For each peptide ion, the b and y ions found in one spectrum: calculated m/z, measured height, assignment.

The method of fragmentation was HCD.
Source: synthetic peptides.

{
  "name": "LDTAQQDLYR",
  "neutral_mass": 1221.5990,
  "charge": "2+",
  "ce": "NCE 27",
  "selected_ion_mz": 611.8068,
  "peak_list": [[175.119, 0.46, "y1"], [229.118, 0.90, "b2"], [330.166, 0.49, "b3"], [338.182, 0.35, "y2"], [401.203, 0.13, "b4"], [411.709, 0.28, "y6²⁺"], [447.227, 0.14, "y7²⁺"], [451.266, 0.27, "y3"], [497.751, 0.48, "y8²⁺"], [529.262, 0.13, "b5"], [555.265, 0.10, "y9²⁺"], [566.293, 0.62, "y4"], [657.320, 0.09, "b6"], [694.352, 0.95, "y5"], [772.347, 0.06, "b7"], [822.410, 1.00, "y6"], [893.448, 0.54, "y7"], [994.495, 0.59, "y8"], [1109.522, 0.32, "y9"]]
}

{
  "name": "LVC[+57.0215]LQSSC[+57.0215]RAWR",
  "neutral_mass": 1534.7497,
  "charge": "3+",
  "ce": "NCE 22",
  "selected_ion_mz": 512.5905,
  "peak_list": [[175.119, 0.01, "y1"], [213.160, 0.17, "b2"], [294.672, 0.01, "y4²⁺"], [373.190, 0.05, "b3"], [374.687, 0.01, "y5²⁺"], [418.203, 0.01, "y6²⁺"], [432.235, 0.01, "y3"], [461.719, 0.04, "y7²⁺"], [486.274, 0.01, "b4"], [525.749, 0.09, "y8²⁺"], [582.291, 0.15, "y9²⁺"], [588.287, 0.01, "b10²⁺"], [614.333, 0.01, "b5"], [662.306, 1.00, "y10²⁺"], [701.365, 0.01, "b6"], [711.840, 0.09, "y11²⁺"]]
}

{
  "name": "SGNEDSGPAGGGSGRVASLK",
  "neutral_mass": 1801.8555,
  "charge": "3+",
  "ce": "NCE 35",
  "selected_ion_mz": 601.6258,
  "peak_list": [[145.061, 0.19, "b2"], [147.113, 0.35, "y1"], [259.104, 0.17, "b3"], [260.197, 0.08, "y2"], [347.229, 0.09, "y3"], [388.146, 0.15, "b4"], [418.266, 0.05, "y4"], [466.270, 0.10, "y10²⁺"], [494.780, 0.42, "y11²⁺"], [530.299, 0.12, "y12²⁺"], [578.825, 1.00, "y13²⁺"], [607.336, 1.00, "y14²⁺"], [650.852, 0.78, "y15²⁺"], [708.365, 0.76, "y16²⁺"], [772.887, 0.25, "y17²⁺"], [874.510, 0.06, "y9"], [931.532, 0.17, "y10"], [988.553, 0.35, "y11"], [1059.591, 0.15, "y12"], [1156.643, 0.06, "y13"]]
}

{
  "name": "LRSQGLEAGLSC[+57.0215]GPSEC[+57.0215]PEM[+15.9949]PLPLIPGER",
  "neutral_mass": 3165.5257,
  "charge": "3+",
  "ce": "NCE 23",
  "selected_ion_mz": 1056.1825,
  "peak_list": [[175.119, 0.02, "y1"], [270.192, 0.02, "b2"], [304.162, 0.01, "y2"], [361.183, 0.01, "y3"], [391.232, 0.05, "y7²⁺"], [456.749, 0.01, "b9²⁺"], [458.236, 1.00, "y4"], [485.283, 0.02, "b4"], [496.300, 0.03, "y9²⁺"], [542.305, 0.01, "b5"], [556.807, 0.01, "b11²⁺"], [569.818, 0.03, "y10²⁺"], [571.320, 0.09, "y5"], [636.822, 0.01, "b12²⁺"], [655.389, 0.04, "b6"], [665.333, 0.01, "b13²⁺"], [682.866, 0.17, "y12²⁺"], [713.859, 0.01, "b14²⁺"], [757.375, 0.01, "b15²⁺"], [762.881, 0.06, "y13²⁺"], [781.457, 0.32, "y7"], [784.431, 0.06, "b7"], [821.896, 0.03, "b16²⁺"], [855.468, 0.05, "b8"], [894.541, 0.01, "y8"], [901.912, 0.07, "b17²⁺"], [912.490, 0.02, "b9"], [919.445, 0.02, "y16²⁺"], [947.956, 0.03, "y17²⁺"], [950.438, 0.01, "b18²⁺"], [991.594, 0.20, "y9"], [1014.959, 0.02, "b19²⁺"], [1025.574, 0.09, "b10"], [1027.971, 0.01, "y18²⁺"], [1071.487, 0.03, "y19²⁺"], [1088.477, 0.07, "b20²⁺"], [1112.606, 0.04, "b11"], [1138.629, 0.03, "y10"], [1156.540, 0.01, "y21²⁺"], [1192.058, 0.01, "y22²⁺"], [1193.545, 0.07, "b22²⁺"], [1242.072, 0.01, "b23²⁺"], [1267.672, 0.01, "y11"], [1272.636, 0.04, "b12"], [1298.614, 0.02, "b24²⁺"], [1329.658, 0.03, "b13"], [1341.632, 0.02, "y25²⁺"], [1355.156, 0.04, "b25²⁺"], [1364.724, 0.08, "y12"], [1513.743, 0.01, "b15"], [1524.755, 0.02, "y13"], [1642.785, 0.02, "b16"], [1802.816, 0.03, "b17"]]
}

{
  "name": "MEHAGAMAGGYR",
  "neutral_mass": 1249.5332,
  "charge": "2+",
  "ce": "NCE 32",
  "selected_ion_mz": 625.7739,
  "peak_list": [[175.119, 0.08, "y1"], [261.090, 0.03, "b2"], [395.204, 0.01, "y3"], [398.149, 0.45, "b3"], [452.225, 0.05, "y4"], [469.186, 0.12, "b4"], [495.732, 0.87, "y10²⁺"], [523.262, 0.11, "y5"], [526.208, 0.04, "b5"], [560.254, 0.07, "y11²⁺"], [597.245, 0.06, "b6"], [654.303, 0.17, "y6"], [725.340, 0.13, "y7"], [728.285, 0.02, "b7"], [782.361, 1.00, "y8"], [799.323, 0.01, "b8"], [853.398, 0.97, "y9"], [856.344, 0.01, "b9"], [913.365, 0.01, "b10"], [990.457, 0.15, "y10"], [1119.500, 0.03, "y11"]]
}

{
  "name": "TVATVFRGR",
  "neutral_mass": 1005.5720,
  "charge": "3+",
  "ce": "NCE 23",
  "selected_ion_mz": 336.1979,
  "peak_list": [[175.119, 0.01, "y1"], [201.123, 0.05, "b2"], [232.140, 0.01, "y2"], [268.159, 0.01, "y4²⁺"], [272.160, 0.01, "b3"], [317.693, 0.01, "y5²⁺"], [368.217, 0.06, "y6²⁺"], [403.735, 1.00, "y7²⁺"], [453.269, 0.12, "y8²⁺"], [535.310, 0.01, "y4"], [634.378, 0.01, "y5"], [735.426, 0.01, "y6"]]
}

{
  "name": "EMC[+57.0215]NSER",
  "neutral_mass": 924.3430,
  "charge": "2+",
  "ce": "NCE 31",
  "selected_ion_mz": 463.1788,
  "peak_list": [[175.119, 0.29, "y1"], [304.162, 0.15, "y2"], [333.137, 0.21, "y5²⁺"], [391.194, 0.35, "y3"], [398.657, 0.06, "y6²⁺"], [505.237, 0.60, "y4"], [665.267, 1.00, "y5"], [796.308, 0.05, "y6"]]
}

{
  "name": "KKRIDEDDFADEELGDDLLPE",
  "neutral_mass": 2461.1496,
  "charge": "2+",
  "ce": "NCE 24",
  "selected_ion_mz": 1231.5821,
  "peak_list": [[245.113, 0.12, "y2"], [358.197, 0.02, "y3"], [586.308, 0.01, "y5"], [641.409, 0.02, "b5"], [758.357, 0.01, "y7"], [770.452, 0.01, "b6"], [852.907, 0.01, "b14²⁺"], [871.441, 0.01, "y8"], [885.479, 0.03, "b7"], [938.932, 0.04, "b16²⁺"], [996.445, 0.07, "b17²⁺"], [1000.506, 0.04, "b8"], [1052.987, 0.14, "b18²⁺"], [1109.529, 1.00, "b19²⁺"], [1129.526, 0.01, "y10"], [1147.574, 0.01, "b9"], [1158.056, 0.04, "b20²⁺"], [1333.638, 0.02, "b11"]]
}

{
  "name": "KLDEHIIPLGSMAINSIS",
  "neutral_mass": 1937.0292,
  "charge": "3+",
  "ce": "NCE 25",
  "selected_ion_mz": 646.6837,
  "peak_list": [[106.050, 0.06, "y1"], [110.071, 0.01, "Imm-H"], [219.134, 0.12, "y2"], [306.166, 0.01, "y3"], [368.703, 0.07, "b6²⁺"], [420.209, 0.03, "y4"], [425.245, 0.35, "b7²⁺"], [473.771, 0.04, "b8²⁺"], [530.313, 0.07, "b9²⁺"], [533.293, 0.02, "y5"], [558.824, 0.02, "b10²⁺"], [602.340, 0.09, "b11²⁺"], [623.315, 0.03, "b5"], [667.860, 0.17, "b12²⁺"], [703.379, 0.97, "b13²⁺"], [736.399, 0.08, "b6"], [759.921, 0.54, "b14²⁺"], [816.943, 0.33, "b15²⁺"], [849.483, 0.40, "b7"], [860.459, 1.00, "b16²⁺"], [917.001, 0.08, "b17²⁺"], [1089.561, 0.02, "y11"], [1405.751, 0.01, "b13"]]
}

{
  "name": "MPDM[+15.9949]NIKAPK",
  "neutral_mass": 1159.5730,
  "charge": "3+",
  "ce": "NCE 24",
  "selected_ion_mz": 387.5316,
  "peak_list": [[147.113, 0.03, "y1"], [244.166, 0.11, "y2"], [315.203, 0.06, "y3"], [409.234, 0.04, "y7²⁺"], [443.298, 0.03, "y4"], [459.215, 0.01, "b8²⁺"], [466.747, 0.11, "y8²⁺"], [515.273, 1.00, "y9²⁺"], [556.382, 0.01, "y5"], [605.206, 0.01, "b5"], [670.425, 0.02, "y6"], [817.460, 0.02, "y7"], [932.487, 0.03, "y8"]]
}

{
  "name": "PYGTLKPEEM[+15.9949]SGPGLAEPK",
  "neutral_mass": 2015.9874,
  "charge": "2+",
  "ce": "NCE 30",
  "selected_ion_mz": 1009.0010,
  "peak_list": [[147.113, 0.08, "y1"], [244.166, 1.00, "y2"], [261.123, 0.16, "b2"], [318.145, 0.23, "b3"], [373.208, 0.08, "y3"], [419.193, 0.44, "b4"], [444.245, 0.14, "y4"], [532.277, 0.38, "b5"], [557.329, 0.03, "y5"], [614.351, 0.02, "y6"], [660.372, 0.56, "b6"], [679.319, 0.05, "y13²⁺"], [711.404, 0.14, "y7"], [730.840, 0.04, "b14²⁺"], [743.366, 0.08, "y14²⁺"], [757.424, 0.03, "b7"], [768.425, 0.11, "y8"], [787.382, 0.03, "b15²⁺"], [799.908, 0.01, "y15²⁺"], [822.901, 0.02, "b16²⁺"], [855.457, 0.08, "y9"], [878.943, 0.08, "y17²⁺"], [886.467, 0.04, "b8"], [887.422, 0.06, "b17²⁺"], [960.475, 0.03, "y18²⁺"], [1002.492, 0.06, "y10"], [1015.509, 0.05, "b9"], [1131.535, 0.05, "y11"], [1162.545, 0.03, "b10"], [1249.577, 0.02, "b11"], [1260.578, 0.02, "y12"], [1306.598, 0.04, "b12"], [1357.630, 0.66, "y13"], [1485.725, 0.09, "y14"], [1598.809, 0.01, "y15"], [1644.794, 0.03, "b16"], [1756.879, 0.02, "y17"], [1773.836, 0.07, "b17"]]
}

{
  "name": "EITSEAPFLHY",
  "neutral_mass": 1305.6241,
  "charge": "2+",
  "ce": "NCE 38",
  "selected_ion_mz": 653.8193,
  "peak_list": [[182.081, 0.03, "y1"], [243.134, 0.18, "b2"], [319.140, 1.00, "y2"], [338.676, 0.06, "y5²⁺"], [344.182, 0.02, "b3"], [374.195, 0.01, "y6²⁺"], [432.224, 0.19, "y3"], [579.293, 0.06, "y4"], [676.345, 0.41, "y5"], [728.346, 0.01, "b7"], [747.382, 0.19, "y6"], [876.425, 0.05, "y7"], [963.457, 0.07, "y8"], [1064.505, 0.11, "y9"]]
}

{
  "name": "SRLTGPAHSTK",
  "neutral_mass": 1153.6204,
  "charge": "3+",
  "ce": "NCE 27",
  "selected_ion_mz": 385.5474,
  "peak_list": [[147.113, 0.18, "y1"], [229.640, 0.02, "b4²⁺"], [236.629, 0.26, "y4²⁺"], [244.140, 0.07, "b2"], [248.160, 0.05, "y2"], [258.150, 0.03, "b5²⁺"], [306.677, 0.08, "b6²⁺"], [320.674, 0.27, "y6²⁺"], [335.193, 0.29, "y3"], [342.195, 0.02, "b7²⁺"], [349.185, 0.13, "y7²⁺"], [357.224, 0.10, "b3"], [399.709, 0.02, "y8²⁺"], [410.725, 0.16, "b8²⁺"], [454.241, 0.21, "b9²⁺"], [456.251, 0.04, "y9²⁺"], [458.272, 0.07, "b4"], [472.251, 0.32, "y4"], [504.765, 0.12, "b10²⁺"], [515.294, 1.00, "b5"], [534.301, 0.02, "y10²⁺"], [543.289, 0.24, "y5"], [612.346, 0.02, "b6"], [640.341, 0.10, "y6"], [683.383, 0.40, "b7"], [697.363, 0.09, "y7"], [820.442, 0.02, "b8"]]
}